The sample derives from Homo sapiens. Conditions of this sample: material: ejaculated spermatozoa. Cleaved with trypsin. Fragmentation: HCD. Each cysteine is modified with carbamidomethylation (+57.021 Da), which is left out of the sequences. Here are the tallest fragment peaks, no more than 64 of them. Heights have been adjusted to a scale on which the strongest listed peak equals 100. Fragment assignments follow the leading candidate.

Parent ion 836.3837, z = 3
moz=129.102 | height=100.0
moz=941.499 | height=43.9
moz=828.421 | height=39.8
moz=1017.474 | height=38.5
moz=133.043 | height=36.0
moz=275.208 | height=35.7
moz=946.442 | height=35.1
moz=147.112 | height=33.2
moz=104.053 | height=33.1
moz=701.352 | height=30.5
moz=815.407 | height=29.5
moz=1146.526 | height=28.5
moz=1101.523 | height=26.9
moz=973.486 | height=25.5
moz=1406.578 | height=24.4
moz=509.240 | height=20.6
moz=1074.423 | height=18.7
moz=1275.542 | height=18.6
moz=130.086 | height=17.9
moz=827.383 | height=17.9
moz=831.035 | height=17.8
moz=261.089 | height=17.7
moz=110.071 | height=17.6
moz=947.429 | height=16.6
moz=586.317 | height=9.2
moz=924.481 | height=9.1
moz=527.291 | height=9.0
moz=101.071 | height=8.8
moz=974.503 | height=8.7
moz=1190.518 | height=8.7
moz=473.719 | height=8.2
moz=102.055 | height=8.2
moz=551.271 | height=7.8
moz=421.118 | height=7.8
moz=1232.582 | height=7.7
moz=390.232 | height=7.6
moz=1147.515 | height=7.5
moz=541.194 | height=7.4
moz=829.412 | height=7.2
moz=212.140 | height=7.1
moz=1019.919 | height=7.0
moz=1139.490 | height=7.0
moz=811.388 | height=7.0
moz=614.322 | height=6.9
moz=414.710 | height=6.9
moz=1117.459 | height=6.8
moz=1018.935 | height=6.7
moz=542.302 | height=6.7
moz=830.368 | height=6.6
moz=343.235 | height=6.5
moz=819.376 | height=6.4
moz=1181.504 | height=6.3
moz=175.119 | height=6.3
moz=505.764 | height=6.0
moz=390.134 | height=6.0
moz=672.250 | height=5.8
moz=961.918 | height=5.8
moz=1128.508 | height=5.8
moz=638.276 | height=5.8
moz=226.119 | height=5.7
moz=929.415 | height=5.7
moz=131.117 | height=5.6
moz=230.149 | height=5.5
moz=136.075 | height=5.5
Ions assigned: 129.102 -> y_1-H2O | 941.499 -> b_8 | 828.421 -> b_7 | 1017.474 -> y_9 | 133.043 -> C(cam) immonium | 275.208 -> y_2 | 946.442 -> y_8 | 147.112 -> y_1 | 104.053 -> M immonium | 701.352 -> y_6 | 815.407 -> y_7 | 1146.526 -> y_10 | 1101.523 -> b_9 | 1406.578 -> y_12 | 509.240 -> y_9++ | 1074.423 -> y_18-NH3++ | 1275.542 -> y_11 | 130.086 -> y_1-NH3 | 261.089 -> internal ME | 110.071 -> H immonium | 947.429 -> b_16++ | 586.317 -> b_5 | 924.481 -> b_8-NH3 | 527.291 -> y_4 | 101.071 -> Q immonium | 473.719 -> y_8++ | 102.055 -> E immonium | 551.271 -> b_9++ | 421.118 -> internal CME | 1232.582 -> b_10 | 390.232 -> y_3 | 212.140 -> b_2-H2O | 1139.490 -> y_19++ | 811.388 -> b_7-NH3 | 614.322 -> y_5 | 414.710 -> b_7++ | 1018.935 -> y_17++ | 830.368 -> prec-H2O+++ | 343.235 -> b_3 | 1181.504 -> y_20-NH3++ | 390.134 -> internal MEE | 1128.508 -> y_10-H2O | 638.276 -> y_11++ | 929.415 -> y_8-NH3 | 230.149 -> b_2
Ranking: {"KTLQDNQLCMEEAMNSSHDKK": "99%"}
Explained intensity: 83%; From protein: Polyamine-modulated factor 1-binding protein 1 (PMFBP1, Q8TBY8); Position in protein: 38-58; Species: Homo sapiens; Measured neutral mass: 2506.129 Da; Order not fixed by the main ion series: K1-T2, N6-Q7